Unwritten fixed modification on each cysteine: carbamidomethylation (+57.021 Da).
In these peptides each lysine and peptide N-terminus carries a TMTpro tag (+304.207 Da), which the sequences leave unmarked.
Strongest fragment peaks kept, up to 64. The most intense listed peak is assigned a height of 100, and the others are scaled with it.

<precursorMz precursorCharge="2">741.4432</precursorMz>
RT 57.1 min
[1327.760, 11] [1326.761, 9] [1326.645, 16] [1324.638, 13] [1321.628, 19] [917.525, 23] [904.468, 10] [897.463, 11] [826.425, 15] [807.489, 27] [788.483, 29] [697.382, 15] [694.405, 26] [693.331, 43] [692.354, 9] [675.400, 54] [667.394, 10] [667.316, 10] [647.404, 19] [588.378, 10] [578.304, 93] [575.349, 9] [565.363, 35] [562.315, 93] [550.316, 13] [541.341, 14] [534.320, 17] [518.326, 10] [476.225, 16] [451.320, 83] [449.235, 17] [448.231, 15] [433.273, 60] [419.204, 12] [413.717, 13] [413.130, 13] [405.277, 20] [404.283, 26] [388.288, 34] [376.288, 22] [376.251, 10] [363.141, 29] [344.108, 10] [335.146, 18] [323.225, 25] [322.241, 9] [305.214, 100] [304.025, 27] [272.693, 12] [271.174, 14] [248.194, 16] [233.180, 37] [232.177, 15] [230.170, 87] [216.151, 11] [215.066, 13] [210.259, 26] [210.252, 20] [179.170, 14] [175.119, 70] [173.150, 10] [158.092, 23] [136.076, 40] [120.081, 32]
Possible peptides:
#1 QEILENK, 0.80
#2 QEIIENK, 0.20
I/L variants: identical fragment masses.
Marked peaks, assuming the first:
305.214,whole tag
405.277,a1
433.273,b1
451.320,y1
534.320,a2
562.315,b2
565.363,y2
647.404,a3
675.400,b3
694.405,y3
788.483,b4
807.489,y4
917.525,b5

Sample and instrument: Organism of origin: Rattus norvegicus. The sample: strain: Wistar (RjHan:WI), male; material: liver; fraction: 2. Protease used: trypsin. Fragmentation by HCD; spectra measured on Q Exactive HF.